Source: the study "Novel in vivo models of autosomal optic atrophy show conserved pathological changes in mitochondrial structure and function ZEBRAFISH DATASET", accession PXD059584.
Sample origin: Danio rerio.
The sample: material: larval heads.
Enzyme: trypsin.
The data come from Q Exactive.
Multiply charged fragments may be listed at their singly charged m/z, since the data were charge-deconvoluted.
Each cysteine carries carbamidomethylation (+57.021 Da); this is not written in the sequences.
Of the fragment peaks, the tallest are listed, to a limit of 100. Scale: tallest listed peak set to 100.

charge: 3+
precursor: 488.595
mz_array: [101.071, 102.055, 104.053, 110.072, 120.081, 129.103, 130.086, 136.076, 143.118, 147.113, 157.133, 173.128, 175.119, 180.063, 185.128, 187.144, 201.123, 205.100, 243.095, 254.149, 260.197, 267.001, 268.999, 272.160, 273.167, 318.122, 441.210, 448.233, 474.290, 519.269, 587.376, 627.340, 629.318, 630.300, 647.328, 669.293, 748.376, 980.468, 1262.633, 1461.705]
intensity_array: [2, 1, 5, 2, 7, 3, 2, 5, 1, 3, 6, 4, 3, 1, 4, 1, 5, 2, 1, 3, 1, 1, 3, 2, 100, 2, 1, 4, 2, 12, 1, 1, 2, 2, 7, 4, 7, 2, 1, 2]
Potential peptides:
- LASLVTMTQALCR 0.99
Cleavages seen: 8 of 12; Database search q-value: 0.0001; Stretches of unproven order: L1-A2, L4-V5, T6-M7, L11-C12
Interpreted peaks:
101.071	immonium Q
104.053	immonium M
157.133	a2
175.119	y1
185.128	b2
254.149	b3-H2O
272.160	b3
318.122	y2-NH3
448.233	y3
519.269	y4
630.300	y5-NH3
647.328	y5
748.376	y6
980.468	y8